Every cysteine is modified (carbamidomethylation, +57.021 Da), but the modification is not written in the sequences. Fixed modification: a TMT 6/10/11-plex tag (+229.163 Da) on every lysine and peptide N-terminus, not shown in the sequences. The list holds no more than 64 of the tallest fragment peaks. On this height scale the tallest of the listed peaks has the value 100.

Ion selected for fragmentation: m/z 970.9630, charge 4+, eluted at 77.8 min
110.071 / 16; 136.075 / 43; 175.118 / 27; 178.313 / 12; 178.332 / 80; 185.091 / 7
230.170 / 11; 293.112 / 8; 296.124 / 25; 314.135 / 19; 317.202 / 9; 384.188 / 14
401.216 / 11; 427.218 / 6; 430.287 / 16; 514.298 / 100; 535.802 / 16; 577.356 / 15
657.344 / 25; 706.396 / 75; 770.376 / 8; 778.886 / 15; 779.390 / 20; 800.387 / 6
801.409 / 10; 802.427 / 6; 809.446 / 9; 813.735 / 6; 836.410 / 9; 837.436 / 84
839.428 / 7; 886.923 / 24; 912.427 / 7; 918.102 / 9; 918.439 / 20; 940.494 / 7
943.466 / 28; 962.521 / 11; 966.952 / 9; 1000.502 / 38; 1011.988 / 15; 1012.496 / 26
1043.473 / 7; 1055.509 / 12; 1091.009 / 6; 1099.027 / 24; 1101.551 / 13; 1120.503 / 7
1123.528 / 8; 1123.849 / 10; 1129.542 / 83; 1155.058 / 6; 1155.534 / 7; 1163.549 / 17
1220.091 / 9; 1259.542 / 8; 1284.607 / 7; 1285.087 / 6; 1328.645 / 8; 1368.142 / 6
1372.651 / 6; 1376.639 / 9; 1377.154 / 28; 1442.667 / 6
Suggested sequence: SIFEMYEPSELESSHLTDQDNEIRATDLPER
Chance of being right: 0.99
Mods: only the fixed ones | Molecular formula: C163[13C]4H259N42[15N]O61S | Theoretical neutral mass: 3879.8312 Da | Error: -2.1 ppm | Bonds covered: 21 of 30 | Protein match: Transcription elongation factor SPT6 (SUPT6H, Q7KZ85) | Taxon: Homo sapiens | Neutral mass: 3879.823 Da | Residues the ladder does not order: P8-E10, T17-D18, Q19-D20, N21-E22, I23-R24, A25-D27, P29-E30
Ions assigned:
110.071 / 16 imm H; 136.075 / 43 imm Y; 175.118 / 27 y1+; 178.313 / 12 none; 178.332 / 80 none; 185.091 / 7 PS internal
230.170 / 11 intact tag; 293.112 / 8 YE internal; 296.124 / 25 EPS-H2O internal; 314.135 / 19 EPS internal; 317.202 / 9 b1+; 384.188 / 14 y3-NH3+
401.216 / 11 y3+; 427.218 / 6 PSEL internal; 430.287 / 16 b2+; 514.298 / 100 y4+; 535.802 / 16 y9++; 577.356 / 15 b3+
657.344 / 25 y11++; 706.396 / 75 b4+; 770.376 / 8 y13-NH3++; 778.886 / 15 y13++; 779.390 / 20 y13++ isotope; 800.387 / 6 none
801.409 / 10 y7+; 802.427 / 6 none; 809.446 / 9 a5+; 813.735 / 6 y21+++; 836.410 / 9 none; 837.436 / 84 b5+
839.428 / 7 none; 886.923 / 24 y15++; 912.427 / 7 none; 918.102 / 9 y24+++; 918.439 / 20 y24+++ isotope; 940.494 / 7 y8-NH3+
943.466 / 28 y16++; 962.521 / 11 none; 966.952 / 9 none; 1000.502 / 38 b6+; 1011.988 / 15 y17++; 1012.496 / 26 y17++ isotope
1043.473 / 7 none; 1055.509 / 12 y18++; 1091.009 / 6 none; 1099.027 / 24 y19++; 1101.551 / 13 a7+; 1120.503 / 7 none
1123.528 / 8 none; 1123.849 / 10 none; 1129.542 / 83 b7+; 1155.058 / 6 none; 1155.534 / 7 none; 1163.549 / 17 y20++
1220.091 / 9 y21++; 1259.542 / 8 none; 1284.607 / 7 none; 1285.087 / 6 none; 1328.645 / 8 none; 1368.142 / 6 y24-NH3++
1372.651 / 6 none; 1376.639 / 9 y24++; 1377.154 / 28 none; 1442.667 / 6 b10+

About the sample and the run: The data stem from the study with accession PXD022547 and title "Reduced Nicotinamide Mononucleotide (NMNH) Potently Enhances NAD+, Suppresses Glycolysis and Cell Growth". In terms of species, the sample is from Homo sapiens. Experimental condition: material: cultured cells. Cleaved with trypsin. Fragmentation by HCD; spectra measured on Orbitrap Fusion Lumos.